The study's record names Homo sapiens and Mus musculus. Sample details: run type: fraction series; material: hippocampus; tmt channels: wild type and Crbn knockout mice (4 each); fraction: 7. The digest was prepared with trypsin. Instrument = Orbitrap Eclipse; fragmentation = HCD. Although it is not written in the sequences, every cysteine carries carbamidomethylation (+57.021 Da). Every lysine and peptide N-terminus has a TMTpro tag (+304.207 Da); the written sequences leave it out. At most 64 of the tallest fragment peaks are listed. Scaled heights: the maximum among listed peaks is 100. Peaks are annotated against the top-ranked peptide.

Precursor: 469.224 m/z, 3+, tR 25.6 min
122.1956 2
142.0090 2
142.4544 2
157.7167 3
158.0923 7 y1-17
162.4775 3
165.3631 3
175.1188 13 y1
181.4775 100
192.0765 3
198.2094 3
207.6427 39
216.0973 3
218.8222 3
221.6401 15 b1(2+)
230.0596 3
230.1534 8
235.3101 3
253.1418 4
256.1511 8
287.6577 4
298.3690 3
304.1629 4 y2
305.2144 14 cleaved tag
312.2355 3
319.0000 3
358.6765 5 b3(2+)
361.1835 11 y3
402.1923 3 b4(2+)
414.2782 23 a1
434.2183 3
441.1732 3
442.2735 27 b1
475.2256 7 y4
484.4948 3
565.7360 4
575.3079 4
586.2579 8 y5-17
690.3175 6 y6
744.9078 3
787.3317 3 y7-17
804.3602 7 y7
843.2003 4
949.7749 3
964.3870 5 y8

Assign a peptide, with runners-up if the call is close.
HCNSQNGER
Probability correct: 99%

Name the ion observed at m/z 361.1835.
The peak at m/z 361.1835 is the ion y3, which here means the last 3 residues (GER), charge 1+.

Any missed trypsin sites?
Missed cleavages: none.

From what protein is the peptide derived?
Cytosolic acyl coenzyme A thioester hydrolase (ACOT7, O00154, Homo sapiens), residues 91 to 99; number of other genes with the same peptide: 1.

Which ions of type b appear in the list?
b1, b3 and b4.